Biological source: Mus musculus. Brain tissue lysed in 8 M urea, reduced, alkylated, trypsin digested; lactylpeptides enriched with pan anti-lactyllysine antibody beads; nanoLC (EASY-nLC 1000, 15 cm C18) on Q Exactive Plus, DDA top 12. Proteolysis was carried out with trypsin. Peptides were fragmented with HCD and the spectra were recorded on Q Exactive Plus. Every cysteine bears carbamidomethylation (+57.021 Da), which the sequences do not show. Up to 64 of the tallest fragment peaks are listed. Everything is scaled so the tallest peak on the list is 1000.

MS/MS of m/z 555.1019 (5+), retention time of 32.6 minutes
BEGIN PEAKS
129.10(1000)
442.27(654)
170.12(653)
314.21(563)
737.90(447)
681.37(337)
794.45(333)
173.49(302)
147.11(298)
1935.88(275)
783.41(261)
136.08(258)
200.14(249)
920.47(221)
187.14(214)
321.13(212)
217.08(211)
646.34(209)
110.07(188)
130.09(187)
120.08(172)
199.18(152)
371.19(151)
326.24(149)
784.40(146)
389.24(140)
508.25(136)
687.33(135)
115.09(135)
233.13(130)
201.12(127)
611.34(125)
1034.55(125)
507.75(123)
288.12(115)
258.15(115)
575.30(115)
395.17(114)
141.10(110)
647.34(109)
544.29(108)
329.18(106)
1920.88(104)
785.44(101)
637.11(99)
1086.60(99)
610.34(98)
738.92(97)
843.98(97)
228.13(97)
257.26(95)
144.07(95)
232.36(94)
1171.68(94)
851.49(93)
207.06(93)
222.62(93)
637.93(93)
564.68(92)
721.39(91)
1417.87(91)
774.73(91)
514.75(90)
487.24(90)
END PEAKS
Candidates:
1) AAKPGANSTTDAVLLNK(hib)LHHAADLEK, probability 40%
Measured neutral mass: 2770.473 Da
What each peak is: y1 at 147.11 | y3 at 389.24 | y5 at 575.30 | y6 at 646.34 | y7 at 783.41 | y8 at 920.47 | y11^2+ at 681.37 | y12^2+ at 737.90 | y13^2+ at 794.45 | y14^2+ at 843.98 | y19^3+ at 721.39 | b7 at 610.34 | b11^2+ at 507.75 | y1-18 at 129.10 | y1-17 at 130.09 | y2-18 at 258.15 | y4-17 at 487.24 | y13-18^2+ at 785.44 | a2 at 115.09 | int TDA at 288.12 | int VLL at 326.24 | int AADL at 371.19 | int HAAD at 395.17 | int LNK(hib) at 442.27 | Imm-H at 110.07 | b11^2+ isotope at 508.25